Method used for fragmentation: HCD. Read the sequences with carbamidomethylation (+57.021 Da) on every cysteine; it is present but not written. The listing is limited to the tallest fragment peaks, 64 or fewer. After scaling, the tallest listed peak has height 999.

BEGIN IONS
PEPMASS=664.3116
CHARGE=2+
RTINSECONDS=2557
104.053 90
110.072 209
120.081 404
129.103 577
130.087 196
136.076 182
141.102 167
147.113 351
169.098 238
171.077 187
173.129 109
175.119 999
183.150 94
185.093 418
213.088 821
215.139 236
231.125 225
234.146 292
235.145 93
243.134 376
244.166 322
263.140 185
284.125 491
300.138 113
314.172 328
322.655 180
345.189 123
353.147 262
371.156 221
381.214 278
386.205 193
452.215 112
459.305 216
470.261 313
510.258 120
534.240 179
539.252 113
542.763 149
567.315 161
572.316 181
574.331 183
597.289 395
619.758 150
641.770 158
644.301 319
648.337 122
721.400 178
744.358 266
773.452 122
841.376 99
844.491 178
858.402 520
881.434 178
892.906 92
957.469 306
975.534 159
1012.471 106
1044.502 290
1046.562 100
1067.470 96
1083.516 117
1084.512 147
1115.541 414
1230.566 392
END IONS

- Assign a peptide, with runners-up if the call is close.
  1. PDASVNFSEFSK, probability 99%

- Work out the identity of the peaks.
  {"immonium F": 120.081, "y1-H2O": 129.103, "y1-NH3": 130.087, "y1": 147.113, "a2": 185.093, "b2": 213.088, "y2": 234.146, "b3": 284.125, "b4-H2O": 353.147, "b4": 371.156, "y3": 381.214, "b5-H2O": 452.215, "y4": 510.258, "y5": 597.289, "y6": 744.358, "y7-NH3": 841.376, "y7": 858.402, "y8": 957.469, "y9": 1044.502, "y10": 1115.541, "y11": 1230.566}

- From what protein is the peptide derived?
  High mobility group protein B1 (HMGB1, P09429), residues 32 to 43.

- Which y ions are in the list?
  y1, y2, y3, y4, y5, y6, y7, y8, y9, y10 and y11.

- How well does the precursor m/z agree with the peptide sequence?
  That is an error of -0.4 ppm, since the calculated m/z is 664.3119.